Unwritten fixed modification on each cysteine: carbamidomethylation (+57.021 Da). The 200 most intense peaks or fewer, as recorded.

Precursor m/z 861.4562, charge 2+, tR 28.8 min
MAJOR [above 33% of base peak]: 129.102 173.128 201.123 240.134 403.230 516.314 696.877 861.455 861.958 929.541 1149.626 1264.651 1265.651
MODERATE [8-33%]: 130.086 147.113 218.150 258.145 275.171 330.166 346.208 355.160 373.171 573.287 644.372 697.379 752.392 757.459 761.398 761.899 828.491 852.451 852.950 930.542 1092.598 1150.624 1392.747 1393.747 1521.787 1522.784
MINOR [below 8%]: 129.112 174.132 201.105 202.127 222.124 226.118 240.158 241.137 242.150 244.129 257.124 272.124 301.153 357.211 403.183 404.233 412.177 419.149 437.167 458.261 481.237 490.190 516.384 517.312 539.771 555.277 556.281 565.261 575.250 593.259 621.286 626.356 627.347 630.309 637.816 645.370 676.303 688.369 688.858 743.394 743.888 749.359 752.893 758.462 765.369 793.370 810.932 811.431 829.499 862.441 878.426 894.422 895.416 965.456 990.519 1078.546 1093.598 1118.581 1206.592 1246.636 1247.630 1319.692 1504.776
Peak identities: 129.102 [y1-H2O]; 130.086 [y1-NH3]; 147.113 [y1]; 173.128 [a2]; 174.132 [a2 13C]; 201.123 [b2]; 202.127 [b2 13C]; 218.150 [y2]; 242.150 [LQ internal]; 244.129 [KD internal]; 257.124 [GAGA internal]; 258.145 [y3-NH3]; 275.171 [y3]; 301.153 [KDG internal]; 330.166 [b3]; 346.208 [y4]; 355.160 [EKD-H2O internal]; 357.211 [VEK internal]; 373.171 [EKD internal]; 403.230 [y5]; 404.233 [y5 13C]; 437.167 [DGYT internal]; 458.261 [b4]; 516.314 [y6]; 517.312 [y6 13C]; 539.771 [b10^2+]; 555.277 [b5-H2O]; 556.281 [b5-H2O 13C]; 573.287 [b5]; 627.347 [y7-NH3]; 630.309 [b6]; 644.372 [y7]; 645.370 [y7 13C]; 688.369 [y14-NH3^2+]; 688.858 [b13^2+]; 696.877 [y14^2+]; 697.379 [y14^2+ 13C]; 752.392 [y15-H2O^2+]; 752.893 [y15-H2O^2+ 13C]; 757.459 [y8]; 758.462 [y8 13C]; 761.398 [y15^2+]; 761.899 [y15^2+ 13C]; 793.370 [b7]; 810.932 [y16^2+]; 811.431 [y16^2+ 13C]; 828.491 [y9]; 829.499 [y9 13C]; 852.451 [precursor-H2O^2+]; 852.950 [precursor-H2O^2+ 13C]; 861.455 [precursor^2+]; 861.958 [precursor^2+ 13C]; 894.422 [b8]; 929.541 [y10]; 930.542 [y10 13C]; 965.456 [b9]; 1078.546 [b10]; 1092.598 [y11]; 1093.598 [y11 13C]; 1149.626 [y12]; 1150.624 [y12 13C]; 1206.592 [b11]; 1246.636 [y13-H2O]; 1247.630 [y13-H2O 13C]; 1264.651 [y13]; 1265.651 [y13 13C]; 1319.692 [b12]; 1392.747 [y14]; 1393.747 [y14 13C]; 1504.776 [b15]; 1521.787 [y15]; 1522.784 [y15 13C]
Best candidate: TVEKDGYTALQLGAGAK - secure, 99%
Chemical formula: C75H124N20O26
Matched intensity: 89%
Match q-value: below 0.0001
Species: Caulobacter vibrioides
Measured neutral mass: 1720.898 Da

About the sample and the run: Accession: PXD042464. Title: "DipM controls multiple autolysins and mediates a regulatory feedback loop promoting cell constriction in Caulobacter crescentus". The biological material was derived from Caulobacter vibrioides. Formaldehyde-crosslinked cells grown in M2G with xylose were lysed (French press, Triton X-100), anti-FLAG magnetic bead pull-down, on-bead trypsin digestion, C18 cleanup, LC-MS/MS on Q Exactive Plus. The sample: strain: NA1000 derivative; material: cells; extract: anti-FLAG co-immunoprecipitation after formaldehyde crosslinking. The enzyme used for digestion was trypsin. MS2 spectra: HCD, acquired on Q Exactive Plus.